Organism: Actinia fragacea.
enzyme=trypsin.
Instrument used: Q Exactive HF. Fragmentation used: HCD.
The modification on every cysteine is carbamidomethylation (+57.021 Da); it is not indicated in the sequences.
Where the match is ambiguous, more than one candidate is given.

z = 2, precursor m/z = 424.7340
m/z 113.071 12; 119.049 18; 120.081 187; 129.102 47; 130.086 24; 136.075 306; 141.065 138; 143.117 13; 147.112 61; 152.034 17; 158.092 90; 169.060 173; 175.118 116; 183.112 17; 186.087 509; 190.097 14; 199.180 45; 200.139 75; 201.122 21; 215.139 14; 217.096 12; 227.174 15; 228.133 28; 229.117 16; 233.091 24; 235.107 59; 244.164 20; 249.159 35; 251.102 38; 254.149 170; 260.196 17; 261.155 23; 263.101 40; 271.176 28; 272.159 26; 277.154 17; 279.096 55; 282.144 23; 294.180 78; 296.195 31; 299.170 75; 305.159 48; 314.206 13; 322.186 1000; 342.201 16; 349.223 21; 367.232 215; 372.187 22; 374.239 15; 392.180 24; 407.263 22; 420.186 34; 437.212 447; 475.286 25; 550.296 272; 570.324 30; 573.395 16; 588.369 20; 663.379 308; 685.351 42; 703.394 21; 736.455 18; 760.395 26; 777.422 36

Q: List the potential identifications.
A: ANLIDFR
Estimated confidence: 99%
Other contenders: none

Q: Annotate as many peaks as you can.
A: 175.118 is y1 | 322.186 is y2 | 437.212 is y3 | 550.296 is y4 | 663.379 is y5 | 777.422 is y6 | 186.087 is b2 | 299.170 is b3 | 305.159 is y2-NH3 | 420.186 is y3-NH3 | 760.395 is y6-NH3 | 169.060 is b2-NH3 | 282.144 is b3-NH3 | 158.092 is a2 | 271.176 is a3 | 199.180 is internal-LI-CO | 200.139 is internal-NL-CO | 201.122 is internal-ID-CO | 227.174 is internal-LI | 228.133 is internal-NL | 229.117 is internal-ID | 235.107 is internal-DF-CO | 263.101 is internal-DF | 342.201 is internal-LID | 120.081 is immonium F

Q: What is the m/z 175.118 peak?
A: The peak at m/z 175.118 comes from y1, that is, the last residue (R), charge 1+.

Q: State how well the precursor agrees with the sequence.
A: Expected m/z 424.7349; deviation -2.1 ppm.

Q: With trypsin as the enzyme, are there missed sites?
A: No, none.

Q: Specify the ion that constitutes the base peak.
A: m/z 322.186 = y2; the last 2 residues (FR), charge 1+.